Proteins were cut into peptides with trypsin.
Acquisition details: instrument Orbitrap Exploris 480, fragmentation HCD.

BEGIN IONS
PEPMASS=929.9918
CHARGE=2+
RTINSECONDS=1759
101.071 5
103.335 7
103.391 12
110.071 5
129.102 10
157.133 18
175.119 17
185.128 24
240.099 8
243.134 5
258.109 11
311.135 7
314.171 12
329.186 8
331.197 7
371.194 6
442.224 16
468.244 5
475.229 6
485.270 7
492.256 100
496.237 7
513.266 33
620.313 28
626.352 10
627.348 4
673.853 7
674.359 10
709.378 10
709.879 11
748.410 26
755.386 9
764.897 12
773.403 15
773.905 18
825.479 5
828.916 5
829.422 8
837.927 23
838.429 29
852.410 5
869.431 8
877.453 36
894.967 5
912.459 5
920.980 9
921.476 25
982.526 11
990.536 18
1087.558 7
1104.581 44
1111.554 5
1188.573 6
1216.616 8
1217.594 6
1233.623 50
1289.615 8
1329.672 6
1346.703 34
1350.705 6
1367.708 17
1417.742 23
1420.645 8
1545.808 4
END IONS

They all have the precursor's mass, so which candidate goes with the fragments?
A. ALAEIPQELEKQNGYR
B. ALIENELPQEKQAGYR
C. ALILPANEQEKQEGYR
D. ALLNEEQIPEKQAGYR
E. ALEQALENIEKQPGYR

E, that is, ALEQALENIEKQPGYR.

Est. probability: 0.99
Matched peaks: 101.071: Q immonium | 157.133: a2 | 175.119: y1 | 185.128: b2 | 240.099: int. EQ-H2O | 243.134: int. LE | 258.109: int. EQ | 314.171: b3 | 371.194: int. LEQ | 442.224: b4 | 475.229: y4-NH3 | 485.270: a5 | 492.256: y4 | 496.237: b5-NH3 | 513.266: b5 | 620.313: y5 | 626.352: b6 | 673.853: y11++ | 674.359: y11++ iso1 | 709.378: y12++ | 709.879: y12++ iso1 | 748.410: y6 | 755.386: b7 | 764.897: y13-NH3++ | 773.403: y13++ | 773.905: y13++ iso1 | 828.916: y14-H2O++ | 829.422: y14-H2O++ iso1 | 837.927: y14++ | 838.429: y14++ iso1 | 852.410: b8-NH3 | 869.431: b8 | 877.453: y7 | 920.980: p-H2O++ | 921.476: p-NH3++ | 982.526: b9 | 990.536: y8 | 1087.558: y9-NH3 | 1104.581: y9 | 1111.554: b10 | 1233.623: y10 | 1329.672: y11-NH3 | 1346.703: y11 | 1367.708: b12 | 1417.742: y12 | 1545.808: y13